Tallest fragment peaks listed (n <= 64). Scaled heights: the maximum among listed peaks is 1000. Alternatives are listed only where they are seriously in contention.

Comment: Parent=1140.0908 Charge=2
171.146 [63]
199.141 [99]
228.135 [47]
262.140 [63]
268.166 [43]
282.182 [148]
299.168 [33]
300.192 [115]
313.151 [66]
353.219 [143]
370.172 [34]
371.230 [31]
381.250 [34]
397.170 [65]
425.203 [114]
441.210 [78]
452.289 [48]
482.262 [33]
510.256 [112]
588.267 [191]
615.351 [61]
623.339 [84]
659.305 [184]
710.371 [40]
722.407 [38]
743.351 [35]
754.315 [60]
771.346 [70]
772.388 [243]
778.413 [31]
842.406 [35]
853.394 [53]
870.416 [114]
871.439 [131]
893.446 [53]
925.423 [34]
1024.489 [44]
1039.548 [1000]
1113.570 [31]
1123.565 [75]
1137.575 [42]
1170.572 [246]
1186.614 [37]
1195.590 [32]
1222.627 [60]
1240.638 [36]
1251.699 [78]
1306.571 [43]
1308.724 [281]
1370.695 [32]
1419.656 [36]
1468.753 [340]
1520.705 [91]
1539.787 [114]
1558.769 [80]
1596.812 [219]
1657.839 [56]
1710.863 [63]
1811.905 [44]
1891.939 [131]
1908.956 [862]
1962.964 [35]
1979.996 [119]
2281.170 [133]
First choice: VVTAPTNGAC[Carbamidomethyl]GIVPAVLAYYDK (high)
Mods: carbamidomethylation on C10; Monoisotopic mass: 2278.1668 Da; Share of listed intensity explained: 70%; Order not fixed by the main ion series: V1-T3, I12-V13, P14-V16, D21-K22
Labelled peaks:
171.146 [63] "unassigned"
199.141 [99] "unassigned"
228.135 [47] "unassigned"
262.140 [63] "y2"
268.166 [43] "VPA internal"
282.182 [148] "b3-H2O"
299.168 [33] "unassigned"
300.192 [115] "b3"
313.151 [66] "PTN internal"
353.219 [143] "b4-H2O"
370.172 [34] "PTNG internal"
371.230 [31] "b4"
381.250 [34] "IVPA internal"
397.170 [65] "unassigned"
425.203 [114] "y3"
441.210 [78] "PTNGA internal"
452.289 [48] "PAVLA internal"
482.262 [33] "unassigned"
510.256 [112] "unassigned"
588.267 [191] "y4"
615.351 [61] "PAVLAY internal"
623.339 [84] "unassigned"
659.305 [184] "y5"
710.371 [40] "unassigned"
722.407 [38] "unassigned"
743.351 [35] "unassigned"
754.315 [60] "unassigned"
771.346 [70] "unassigned"
772.388 [243] "y6"
778.413 [31] "unassigned"
842.406 [35] "unassigned"
853.394 [53] "unassigned"
870.416 [114] "unassigned"
871.439 [131] "unassigned"
893.446 [53] "unassigned"
925.423 [34] "unassigned"
1024.489 [44] "unassigned"
1039.548 [1000] "y9"
1113.570 [31] "unassigned"
1123.565 [75] "b12-H2O"
1137.575 [42] "unassigned"
1170.572 [246] "unassigned"
1186.614 [37] "unassigned"
1195.590 [32] "unassigned"
1222.627 [60] "b13-H2O"
1240.638 [36] "b13"
1251.699 [78] "y11"
1306.571 [43] "unassigned"
1308.724 [281] "y12"
1370.695 [32] "unassigned"
1419.656 [36] "unassigned"
1468.753 [340] "y13"
1520.705 [91] "unassigned"
1539.787 [114] "y14"
1558.769 [80] "unassigned"
1596.812 [219] "y15"
1657.839 [56] "unassigned"
1710.863 [63] "y16"
1811.905 [44] "y17"
1891.939 [131] "y18-NH3"
1908.956 [862] "y18"
1962.964 [35] "y19-NH3"
1979.996 [119] "y19"
2281.170 [133] "unassigned"

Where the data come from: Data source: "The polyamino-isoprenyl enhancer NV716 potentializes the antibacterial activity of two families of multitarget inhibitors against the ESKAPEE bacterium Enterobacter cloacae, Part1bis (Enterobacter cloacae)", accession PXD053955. Species: Enterobacter cloacae. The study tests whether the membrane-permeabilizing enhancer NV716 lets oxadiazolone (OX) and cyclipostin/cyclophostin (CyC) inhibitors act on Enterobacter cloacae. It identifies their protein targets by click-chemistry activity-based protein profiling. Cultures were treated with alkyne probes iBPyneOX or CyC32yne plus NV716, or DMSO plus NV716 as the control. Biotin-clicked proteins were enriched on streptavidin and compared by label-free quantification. Recorded for this sample: strain: ATCC 23355; material: cell lysate; extract: streptavidin enrichment of click-labelled proteins. Protease used: trypsin. Measured on Q Exactive Plus. The software merged each recognised isotope cluster into one peak at charge 1.